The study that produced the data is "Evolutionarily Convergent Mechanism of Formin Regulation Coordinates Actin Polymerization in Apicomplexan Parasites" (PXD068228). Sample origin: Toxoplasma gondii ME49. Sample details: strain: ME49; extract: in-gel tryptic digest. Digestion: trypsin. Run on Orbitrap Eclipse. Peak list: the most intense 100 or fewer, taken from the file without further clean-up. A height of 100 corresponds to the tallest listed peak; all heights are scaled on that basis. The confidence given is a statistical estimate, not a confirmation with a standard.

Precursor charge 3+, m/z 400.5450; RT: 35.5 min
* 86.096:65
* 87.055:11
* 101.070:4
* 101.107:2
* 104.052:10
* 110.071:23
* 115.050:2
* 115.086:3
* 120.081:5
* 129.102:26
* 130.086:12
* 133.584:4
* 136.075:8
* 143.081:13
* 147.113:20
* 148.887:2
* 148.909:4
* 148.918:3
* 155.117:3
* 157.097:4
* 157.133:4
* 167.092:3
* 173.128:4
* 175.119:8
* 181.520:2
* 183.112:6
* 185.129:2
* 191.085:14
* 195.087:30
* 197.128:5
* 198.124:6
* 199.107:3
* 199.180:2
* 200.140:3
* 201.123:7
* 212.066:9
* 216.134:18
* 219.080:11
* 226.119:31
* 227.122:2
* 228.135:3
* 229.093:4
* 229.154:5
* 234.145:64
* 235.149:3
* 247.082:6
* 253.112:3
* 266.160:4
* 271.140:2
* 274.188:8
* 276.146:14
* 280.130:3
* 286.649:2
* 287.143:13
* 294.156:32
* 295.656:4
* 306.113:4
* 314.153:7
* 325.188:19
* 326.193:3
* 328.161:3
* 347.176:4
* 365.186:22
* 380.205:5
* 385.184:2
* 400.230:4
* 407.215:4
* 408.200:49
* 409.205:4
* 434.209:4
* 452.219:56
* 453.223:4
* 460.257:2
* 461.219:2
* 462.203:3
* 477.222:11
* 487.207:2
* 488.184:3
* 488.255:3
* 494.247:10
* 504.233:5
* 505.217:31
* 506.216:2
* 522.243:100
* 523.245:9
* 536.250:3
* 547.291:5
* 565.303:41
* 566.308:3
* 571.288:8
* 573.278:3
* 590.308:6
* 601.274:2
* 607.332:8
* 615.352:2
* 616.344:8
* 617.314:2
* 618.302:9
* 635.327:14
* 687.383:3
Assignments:
- 147.113: y1 +K
- 234.145: y2 +S
- 365.186: y3 +M
- 452.219: y4 +S
- 565.303: y5 +L
- 195.087: b2 +HG
- 294.156: b3 +V
- 408.200: b4 +N
- 522.243: b5 +N
- 635.327: b6 +L
- 129.102: y1-H2O
- 130.086: y1-NH3
- 216.134: y2-H2O
- 347.176: y3-H2O
- 434.209: y4-H2O
- 547.291: y5-H2O
- 276.146: b3-H2O
- 504.233: b5-H2O
- 505.217: b5-NH3
- 253.112: b5-NH3++
- 617.314: b6-H2O
- 618.302: b6-NH3
- 167.092: a2
- 266.160: a3
- 380.205: a4
- 494.247: a5
- 607.332: a6
- 157.097: int GV
- 173.128: int LS-CO
- 183.112: int LS-H2O
- 191.085: int SM-CO
- 200.140: int NL-CO
- 201.123: int LS
- 219.080: int SM
- 228.135: int NL
- 229.093: int NN
- 271.140: int GVN
- 306.113: int SMS
- 328.161: int VNN
- 385.184: int GVNN
- 86.096: Imm-L/I
- 87.055: Imm-N
- 101.107: Imm-K
- 104.052: Imm-M
- 110.071: Imm-H
- 235.149: y2 isotope
- 409.205: b4 isotope
- 453.223: y4 isotope
- 506.216: b5-NH3 isotope
- 523.245: b5 isotope
- 566.308: y5 isotope
Assignment: HGVNNLLSMSK
Match probability: 99%
Modified residues: none | Elemental formula: C50H86N16O16S | Calculated mass: 1198.6128 Da | Precursor mass error: +0.3 ppm | Share of listed intensity explained: 75% | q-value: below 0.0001 | From protein: RRM domain-containing protein (TGME49_230160, S8GKG7) | Residues: 71-81 | Species: Toxoplasma gondii | Stretches of unproven order: H1-G2